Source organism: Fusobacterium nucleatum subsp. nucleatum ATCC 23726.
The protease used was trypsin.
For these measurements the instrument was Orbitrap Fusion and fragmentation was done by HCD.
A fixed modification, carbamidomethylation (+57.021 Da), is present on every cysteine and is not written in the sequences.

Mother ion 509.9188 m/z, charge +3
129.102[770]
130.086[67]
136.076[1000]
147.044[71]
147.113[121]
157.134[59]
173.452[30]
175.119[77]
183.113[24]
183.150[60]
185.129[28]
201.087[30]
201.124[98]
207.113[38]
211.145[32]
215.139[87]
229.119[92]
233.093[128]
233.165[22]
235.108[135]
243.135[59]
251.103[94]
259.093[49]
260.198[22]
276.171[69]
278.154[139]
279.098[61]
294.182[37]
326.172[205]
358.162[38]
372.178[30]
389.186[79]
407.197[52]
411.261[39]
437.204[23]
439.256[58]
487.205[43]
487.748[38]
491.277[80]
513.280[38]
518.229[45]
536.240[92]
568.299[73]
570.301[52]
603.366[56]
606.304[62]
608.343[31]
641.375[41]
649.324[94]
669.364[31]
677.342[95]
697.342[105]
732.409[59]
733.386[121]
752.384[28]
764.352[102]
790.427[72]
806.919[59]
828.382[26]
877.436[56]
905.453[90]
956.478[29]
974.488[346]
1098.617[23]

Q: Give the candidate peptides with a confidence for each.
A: YDFKPLDLEEMK
Confidence: 0.99

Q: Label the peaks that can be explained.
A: 147.113 is y1 | 278.154 is y2 | 407.197 is y3 | 536.240 is y4 | 649.324 is y5 | 764.352 is y6 | 877.436 is y7 | 974.488 is y8 | 487.748 is y8++ | 279.098 is b2 | 129.102 is y1-H2O | 130.086 is y1-NH3 | 389.186 is y3-H2O | 518.229 is y4-H2O | 956.478 is y8-H2O | 251.103 is a2 | 183.150 is internal-PL-CO | 201.124 is internal-LD-CO | 211.145 is internal-PL | 215.139 is internal-LE-CO | 229.119 is internal-LD | 243.135 is internal-LE | 259.093 is internal-EE | 276.171 is internal-FK | 326.172 is internal-PLD | 358.162 is internal-DLE | 372.178 is internal-LEE | 439.256 is internal-PLDL | 487.205 is internal-DLEE | 568.299 is internal-PLDLE | 697.342 is internal-PLDLEE | 136.076 is immonium Y

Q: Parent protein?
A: DNA polymerase III subunit gamma/tau (dnaX, D5RCU7), residues 173 to 184.

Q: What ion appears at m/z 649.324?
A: m/z 649.324: y5, the last 5 residues (LEEMK), charge 1+.

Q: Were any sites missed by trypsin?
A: Missed sites: 0.